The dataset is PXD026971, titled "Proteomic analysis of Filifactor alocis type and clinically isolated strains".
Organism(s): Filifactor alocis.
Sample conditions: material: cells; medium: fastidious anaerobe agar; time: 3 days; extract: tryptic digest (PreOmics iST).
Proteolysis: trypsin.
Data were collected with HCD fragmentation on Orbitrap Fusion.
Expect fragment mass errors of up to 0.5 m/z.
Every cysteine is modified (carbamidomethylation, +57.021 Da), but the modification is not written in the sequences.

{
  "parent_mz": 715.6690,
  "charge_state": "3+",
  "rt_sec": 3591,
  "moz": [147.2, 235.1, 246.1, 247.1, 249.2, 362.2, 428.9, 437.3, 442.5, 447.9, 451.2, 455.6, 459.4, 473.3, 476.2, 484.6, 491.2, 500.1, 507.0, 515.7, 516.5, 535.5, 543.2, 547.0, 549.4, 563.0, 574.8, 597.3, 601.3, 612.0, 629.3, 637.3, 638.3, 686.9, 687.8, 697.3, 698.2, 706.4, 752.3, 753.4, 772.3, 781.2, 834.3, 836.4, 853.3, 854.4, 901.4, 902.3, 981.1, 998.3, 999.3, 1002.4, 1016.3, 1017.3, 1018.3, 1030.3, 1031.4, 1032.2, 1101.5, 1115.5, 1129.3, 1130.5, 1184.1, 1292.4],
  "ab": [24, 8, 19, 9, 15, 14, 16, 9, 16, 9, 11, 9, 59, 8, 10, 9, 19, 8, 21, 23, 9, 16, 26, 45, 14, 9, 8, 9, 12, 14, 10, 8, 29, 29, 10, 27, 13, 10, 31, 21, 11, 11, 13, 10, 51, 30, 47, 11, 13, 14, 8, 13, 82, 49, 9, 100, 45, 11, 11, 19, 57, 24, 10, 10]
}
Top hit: ALRMENGEEVYTNFENTK
Certainty: 99%
Mods: none
Chemical formula: C91H141N25O33S
Matched intensity: 58%
Protein match: R-phenyllactate dehydratase, medium subunit (fldB, D6GTN5)
Species: Filifactor alocis
Precursor neutral mass: 2143.985 Da
Order not fixed by the main ion series: A1-L2, R3-E5, N6-G7, N16-T17
Matched peaks:
| m/z | ion |
|---|---|
| 147.2 | y_1 |
| 246.1 | y_4²⁺ |
| 362.2 | y_3 |
| 451.2 | b_8²⁺ |
| 491.2 | y_4 |
| 515.7 | b_9²⁺ |
| 549.4 | y_9-H2O²⁺ |
| 601.3 | b_5 |
| 638.3 | y_5 |
| 697.3 | b_12²⁺ or b_6-H2O |
| 752.3 | y_6 |
| 772.3 | b_7 |
| 836.4 | y_7-NH3 |
| 853.3 | y_7 |
| 854.4 | y_7+i |
| 901.4 | b_8 |
| 902.3 | b_8+i |
| 981.1 | y_16²⁺ |
| 1016.3 | y_8 |
| 1017.3 | y_8+i |
| 1030.3 | b_9 |
| 1031.4 | b_9+i |
| 1115.5 | y_9 |
| 1129.3 | b_10 |
| 1130.5 | b_10+i |